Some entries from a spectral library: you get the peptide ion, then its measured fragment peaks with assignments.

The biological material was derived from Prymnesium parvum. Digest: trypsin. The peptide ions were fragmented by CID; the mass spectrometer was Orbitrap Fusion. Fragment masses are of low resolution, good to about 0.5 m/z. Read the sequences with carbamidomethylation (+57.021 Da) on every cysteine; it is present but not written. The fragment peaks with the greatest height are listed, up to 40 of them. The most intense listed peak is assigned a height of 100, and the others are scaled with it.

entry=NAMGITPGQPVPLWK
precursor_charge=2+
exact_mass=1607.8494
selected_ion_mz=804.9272
|| m/z (Th) || I % || Ion ||
|| 1462.77 || 6 || b14 ||
|| 1293.75 || 8 || y12 13C ||
|| 1292.78 || 12 || y12 ||
|| 1276.76 || 6 || b13 ||
|| 1123.69 || 32 || y10 13C ||
|| 1122.70 || 73 || y10 ||
|| 1067.59 || 14 || b11 13C ||
|| 1066.59 || 32 || b11 ||
|| 1022.61 || 36 || y9 13C ||
|| 1021.69 || 100 || y9 ||
|| 930.06 || 6 ||  ||
|| 929.56 || 6 ||  ||
|| 872.92 || 5 ||  ||
|| 871.40 || 5 || b9 13C ||
|| 870.45 || 14 || b9 ||
|| 796.36 || 8 ||  ||
|| 795.88 || 7 || prec-18^2 ||
|| 773.89 || 6 ||  ||
|| 773.36 || 7 ||  ||
|| 740.48 || 8 || y6 13C ||
|| 739.48 || 27 || y6 ||
|| 712.91 || 8 ||  ||
|| 712.45 || 6 || y13^2 ||
|| 662.43 || 5 ||  ||
|| 589.28 || 6 || b6 13C ||
|| 588.33 || 32 || b6 ||
|| 571.29 || 24 || b6-17 ||
|| 570.27 || 9 || b6-18 ||
|| 553.26 || 6 ||  ||
|| 544.33 || 10 || y4 13C ||
|| 543.33 || 54 || y4 ||
|| 537.35 || 4 ||  ||
|| 487.23 || 20 || b5 ||
|| 470.23 || 9 || b5-17 ||
|| 459.21 || 8 || a5 ||
|| 442.25 || 4 ||  ||
|| 374.15 || 9 || b4 ||
|| 357.12 || 4 || b4-17 ||
|| 333.25 || 6 || y2 ||
|| 317.20 || 6 || b3 ||
Chance of being right: 99%